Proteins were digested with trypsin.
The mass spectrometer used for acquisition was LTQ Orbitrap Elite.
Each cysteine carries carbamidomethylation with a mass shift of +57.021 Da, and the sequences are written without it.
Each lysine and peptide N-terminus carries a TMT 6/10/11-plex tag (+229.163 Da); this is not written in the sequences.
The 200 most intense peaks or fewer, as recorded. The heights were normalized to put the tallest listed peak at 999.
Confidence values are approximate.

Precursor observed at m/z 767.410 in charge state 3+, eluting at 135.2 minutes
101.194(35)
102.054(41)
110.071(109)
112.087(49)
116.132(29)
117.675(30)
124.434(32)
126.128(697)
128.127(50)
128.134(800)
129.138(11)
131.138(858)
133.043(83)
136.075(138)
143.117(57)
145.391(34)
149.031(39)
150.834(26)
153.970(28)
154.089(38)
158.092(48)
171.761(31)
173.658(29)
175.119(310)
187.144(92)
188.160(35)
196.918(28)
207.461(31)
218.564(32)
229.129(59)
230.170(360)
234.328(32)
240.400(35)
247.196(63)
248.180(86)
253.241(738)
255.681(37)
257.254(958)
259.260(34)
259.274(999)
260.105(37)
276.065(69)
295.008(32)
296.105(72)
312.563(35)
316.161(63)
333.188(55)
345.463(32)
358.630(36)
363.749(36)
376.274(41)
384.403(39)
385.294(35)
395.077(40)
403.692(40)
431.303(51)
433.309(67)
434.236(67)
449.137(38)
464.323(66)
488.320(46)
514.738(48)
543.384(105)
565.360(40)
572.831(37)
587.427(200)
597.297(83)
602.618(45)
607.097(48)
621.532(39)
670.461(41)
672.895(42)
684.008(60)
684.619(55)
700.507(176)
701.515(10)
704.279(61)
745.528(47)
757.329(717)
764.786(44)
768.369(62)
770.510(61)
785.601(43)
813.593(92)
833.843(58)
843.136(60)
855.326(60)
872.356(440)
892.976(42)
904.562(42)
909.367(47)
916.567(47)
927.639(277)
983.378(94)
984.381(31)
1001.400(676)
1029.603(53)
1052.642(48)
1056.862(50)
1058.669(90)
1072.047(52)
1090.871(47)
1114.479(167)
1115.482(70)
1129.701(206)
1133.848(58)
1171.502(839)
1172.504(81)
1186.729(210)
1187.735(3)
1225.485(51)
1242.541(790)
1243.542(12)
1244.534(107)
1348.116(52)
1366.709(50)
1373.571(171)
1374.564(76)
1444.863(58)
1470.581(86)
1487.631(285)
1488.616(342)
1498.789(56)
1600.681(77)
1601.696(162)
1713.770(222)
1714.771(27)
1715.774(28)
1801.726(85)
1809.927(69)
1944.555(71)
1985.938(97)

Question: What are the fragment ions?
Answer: 175.119 y1 +R, 333.188 y3 +SA, 434.236 y4 +T, 597.297 y5 +Y, 757.329 y6 +C, 872.356 y7 +D, 1001.400 y8 +E, 1114.479 y9 +I, 1171.502 y10 +G, 1242.541 y11 +A, 1373.571 y12 +M, 1487.631 y13 +N, 1713.770 y15 +LL, 587.427 b1 +K, 700.507 b2 +L, 813.593 b3 +L, 927.639 b4 +N, 464.323 b4 2+, 1058.669 b5 +M, 1129.701 b6 +A, 565.360 b6 2+, 1186.729 b7 +G, 158.092 y1-NH3, 229.129 y2-NH3, 316.161 y3-NH3, 855.326 y7-NH3, 983.378 y8-H2O, 1470.581 y13-NH3, 785.601 a3, 260.105 internal MAG, 276.065 internal DC, 102.054 Imm-E, 112.087 Imm-R-NH3, 133.043 Imm-C(cam), 136.075 Imm-Y, 230.170 intact tag, 126.128 tag reporter, 128.127 tag reporter, 128.134 tag reporter, 129.138 tag reporter, 131.138 tag reporter, 701.515 b2 isotope, 984.381 y8-H2O isotope, 1115.482 y9 isotope, 1172.504 y10 isotope, 1187.735 b7 isotope, 1243.542 y11 isotope, 1374.564 y12 isotope, 1714.771 y15 isotope, 1715.774 y15 2nd isotope

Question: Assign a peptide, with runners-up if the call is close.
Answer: KLLNMAGIEDCYTSAR [99%]

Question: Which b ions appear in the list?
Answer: b1, b2, b3, b4, b5, b6 and b7.